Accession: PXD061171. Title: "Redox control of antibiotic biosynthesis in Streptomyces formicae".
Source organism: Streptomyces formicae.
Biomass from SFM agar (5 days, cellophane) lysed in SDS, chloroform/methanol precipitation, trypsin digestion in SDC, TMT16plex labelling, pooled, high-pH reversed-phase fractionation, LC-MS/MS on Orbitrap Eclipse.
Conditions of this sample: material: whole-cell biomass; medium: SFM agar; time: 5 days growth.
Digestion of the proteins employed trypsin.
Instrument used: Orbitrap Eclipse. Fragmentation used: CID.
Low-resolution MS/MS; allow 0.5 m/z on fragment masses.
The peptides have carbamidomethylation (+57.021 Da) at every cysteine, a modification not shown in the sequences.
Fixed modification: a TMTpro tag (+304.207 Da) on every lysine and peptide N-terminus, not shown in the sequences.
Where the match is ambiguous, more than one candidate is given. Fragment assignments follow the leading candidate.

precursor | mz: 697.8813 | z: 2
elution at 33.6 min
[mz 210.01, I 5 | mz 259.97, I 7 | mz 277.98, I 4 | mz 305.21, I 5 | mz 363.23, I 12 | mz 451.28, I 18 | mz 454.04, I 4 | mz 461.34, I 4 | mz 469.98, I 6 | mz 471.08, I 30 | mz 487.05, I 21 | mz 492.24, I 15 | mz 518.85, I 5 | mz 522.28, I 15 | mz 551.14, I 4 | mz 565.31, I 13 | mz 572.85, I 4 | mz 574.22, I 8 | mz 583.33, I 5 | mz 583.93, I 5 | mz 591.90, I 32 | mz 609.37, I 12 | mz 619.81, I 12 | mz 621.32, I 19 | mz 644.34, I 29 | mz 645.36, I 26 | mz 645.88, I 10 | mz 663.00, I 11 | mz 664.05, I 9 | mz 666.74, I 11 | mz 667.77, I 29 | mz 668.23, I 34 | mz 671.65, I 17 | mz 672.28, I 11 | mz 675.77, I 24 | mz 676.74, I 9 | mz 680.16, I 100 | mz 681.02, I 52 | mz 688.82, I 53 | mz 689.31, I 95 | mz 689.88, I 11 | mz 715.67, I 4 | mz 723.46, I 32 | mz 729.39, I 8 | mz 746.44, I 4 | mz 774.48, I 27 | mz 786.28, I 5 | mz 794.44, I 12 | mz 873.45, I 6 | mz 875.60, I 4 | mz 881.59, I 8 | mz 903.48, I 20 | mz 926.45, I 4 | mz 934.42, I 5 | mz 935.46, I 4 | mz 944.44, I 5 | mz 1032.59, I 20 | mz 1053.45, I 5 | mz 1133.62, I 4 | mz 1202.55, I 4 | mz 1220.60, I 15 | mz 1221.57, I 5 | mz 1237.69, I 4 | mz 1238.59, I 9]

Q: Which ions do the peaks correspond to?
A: y3 at 363.23; b1 at 461.34; y4 at 492.24; y5 at 621.32; precursor-H2O²⁺ at 689.31; a4 at 746.44; b4 at 774.48; a5 at 875.60; b5 at 903.48; y8 at 934.42; b6 at 1032.59; b7 at 1133.62; b8-H2O at 1202.55; b8 at 1220.60; b8 iso1 at 1221.57

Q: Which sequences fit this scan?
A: RIAEEETSR
Estimated confidence: 99%

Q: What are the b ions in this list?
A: b1, b4, b5, b6, b7 and b8.

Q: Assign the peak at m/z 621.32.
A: m/z 621.32 is due to y5, that is, the last 5 residues (EETSR), charge 1+.

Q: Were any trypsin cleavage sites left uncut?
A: 1 found, after R1.

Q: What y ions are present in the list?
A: y3, y4, y5 and y8.